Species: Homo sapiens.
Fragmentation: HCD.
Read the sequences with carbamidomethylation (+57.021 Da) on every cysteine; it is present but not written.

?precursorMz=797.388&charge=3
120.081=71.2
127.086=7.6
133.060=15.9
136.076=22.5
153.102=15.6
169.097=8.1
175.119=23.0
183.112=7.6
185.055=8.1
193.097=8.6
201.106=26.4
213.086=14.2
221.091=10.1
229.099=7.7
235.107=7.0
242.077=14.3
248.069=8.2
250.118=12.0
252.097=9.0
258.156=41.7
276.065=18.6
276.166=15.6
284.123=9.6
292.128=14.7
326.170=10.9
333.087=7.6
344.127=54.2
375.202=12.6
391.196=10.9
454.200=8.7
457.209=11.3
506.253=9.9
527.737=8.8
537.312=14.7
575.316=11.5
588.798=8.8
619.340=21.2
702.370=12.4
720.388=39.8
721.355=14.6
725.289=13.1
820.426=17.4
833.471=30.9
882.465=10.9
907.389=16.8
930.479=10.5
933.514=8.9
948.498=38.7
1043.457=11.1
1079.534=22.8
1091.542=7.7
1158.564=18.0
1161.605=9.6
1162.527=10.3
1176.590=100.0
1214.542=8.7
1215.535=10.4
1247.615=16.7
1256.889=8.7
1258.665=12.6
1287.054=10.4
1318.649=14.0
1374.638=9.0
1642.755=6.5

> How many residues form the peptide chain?
22 residues in total.

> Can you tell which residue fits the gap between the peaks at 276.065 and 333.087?
Observed difference: 57.022. Matching residue: glycine (G). Residue mass: 57.021.

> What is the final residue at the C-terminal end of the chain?
R, that is, arginine.

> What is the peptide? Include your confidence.
1. N(+0.98)CGPPPTLSFAAPMDITLTETR (99%)

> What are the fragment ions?
120.08  immonium F
169.10  int(AP)
175.12  y1
201.11  int(PM-CO)
229.10  int(PM)
235.11  int(SF)
248.07  a2
258.16  y2-H2O
276.07  b2
276.17  y2
333.09  b3
344.13  int(PMD)
457.21  int(PMDI)
506.25  y4
588.80  y10++
619.34  y5
702.37  y6-H2O
720.39  y6
725.29  b7
833.47  y7
907.39  b9-H2O
930.48  y8-H2O
948.50  y8
1079.53  y9
1176.59  y10
1214.54  b12
1215.54  b12 isotope
1247.62  y11
1318.65  y12

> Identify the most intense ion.
The annotation at m/z 1176.590 is y10, which stands for the last 10 residues (PMDITLTETR), charge 1+.

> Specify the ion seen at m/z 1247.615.
The peak at m/z 1247.615 belongs to y11, i.e. the last 11 residues (APMDITLTETR), charge 1+.